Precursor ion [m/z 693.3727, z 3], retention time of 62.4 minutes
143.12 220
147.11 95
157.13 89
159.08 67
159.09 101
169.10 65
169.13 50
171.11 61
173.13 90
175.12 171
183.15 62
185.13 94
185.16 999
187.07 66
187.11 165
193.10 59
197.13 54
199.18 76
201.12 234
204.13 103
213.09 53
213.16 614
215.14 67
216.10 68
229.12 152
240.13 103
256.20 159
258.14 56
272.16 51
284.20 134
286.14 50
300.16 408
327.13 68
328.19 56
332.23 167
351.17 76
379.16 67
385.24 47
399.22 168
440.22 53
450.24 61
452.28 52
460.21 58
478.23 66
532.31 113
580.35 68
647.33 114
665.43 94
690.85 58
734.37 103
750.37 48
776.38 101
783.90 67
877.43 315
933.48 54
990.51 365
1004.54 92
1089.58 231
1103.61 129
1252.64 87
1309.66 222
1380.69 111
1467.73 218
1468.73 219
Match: VLADIVSAGYVLTEDAEKK[Carbamidomethyl]
Reliability: possible, 50%
Runners-up: VLADIVSAGYVLTEDAEK[Carbamidomethyl]K (unlikely, 25%)
Peaks accounted for for the leading candidate:
y1 204.13
y2 332.23
y4 532.31
y5 647.33
y6 776.38
y7 877.43
y8 990.51
y9 1089.58
y10 1252.64
y11 1309.66
y12 1380.69
y12++ 690.85
y13 1467.73
y13++ 734.37
y14++ 783.90
y17++ 933.48
b2 213.16
b3 284.20
b4 399.22
y1-NH3 187.11
y4-NH3++ 258.14
a2 185.16
a3 256.20
internal LA-CO 157.13
internal SA 159.08
internal LA 185.13
internal AD 187.07
internal LT-H2O 197.13
internal DI-CO 201.12
internal LT 215.14
internal SAG 216.10
internal DI 229.12
internal LAD 300.16
internal DIV 328.19
internal SAGY 379.16
y13 isotope 1468.73

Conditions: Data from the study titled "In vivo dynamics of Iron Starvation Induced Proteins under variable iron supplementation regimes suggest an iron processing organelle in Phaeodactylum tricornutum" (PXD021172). Sample from Phaeodactylum tricornutum. Sample conditions: material: cells. The protease used was trypsin. The peptides were measured on Q Exactive Plus.